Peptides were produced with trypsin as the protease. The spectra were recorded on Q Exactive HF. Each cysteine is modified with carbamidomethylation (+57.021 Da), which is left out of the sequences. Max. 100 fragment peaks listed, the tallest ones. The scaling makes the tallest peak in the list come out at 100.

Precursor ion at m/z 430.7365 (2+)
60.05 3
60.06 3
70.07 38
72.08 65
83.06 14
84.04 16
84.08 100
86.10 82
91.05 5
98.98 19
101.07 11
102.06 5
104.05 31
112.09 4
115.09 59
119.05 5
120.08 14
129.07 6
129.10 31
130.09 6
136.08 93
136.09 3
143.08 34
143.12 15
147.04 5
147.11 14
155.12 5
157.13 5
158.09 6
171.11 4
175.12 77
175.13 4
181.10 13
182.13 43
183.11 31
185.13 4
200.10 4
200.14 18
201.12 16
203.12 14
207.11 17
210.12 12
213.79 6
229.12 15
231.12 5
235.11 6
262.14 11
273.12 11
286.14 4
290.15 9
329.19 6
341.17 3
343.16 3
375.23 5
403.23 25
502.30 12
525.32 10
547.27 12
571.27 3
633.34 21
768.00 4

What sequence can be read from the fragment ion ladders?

Precursor m/z 430.7365 at 2+ works out to 859.458 Da neutral mass.

y series | from C-terminus | start H2O + H+ (19.018):
y1 175.12: +156.10 = R
y2 290.15: +115.03 = D
y3 403.23: +113.08 = L/I
y4 502.30: +99.07 = V
y5 633.34: +131.04 = M
Remainder from the last y ion to MH+: 227.13 = possibly A + R, or L/I + N, or Q + V

Partial sequence: [227.13]MVLDR. Mass does not tell L from I, so L stands for either.

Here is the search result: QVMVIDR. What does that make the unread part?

227.13 = QV (calculated 227.127)
Its calculated mass is 859.459 Da, and the precursor gives 859.458.

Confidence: 0.99
Interpreted peaks: 175.12 is y_1; 290.15 is y_2; 403.23 is y_3; 502.30 is y_4; 633.34 is y_5; 158.09 is y_1-NH3; 273.12 is y_2-NH3; 210.12 is b_2-H2O; 341.17 is b_3-H2O; 101.07 is a_1; 200.14 is a_2; 72.08 is V immonium; 84.04 is Q-NH3 immonium; 86.10 is L/I immonium; 104.05 is M immonium; 112.09 is R-NH3 immonium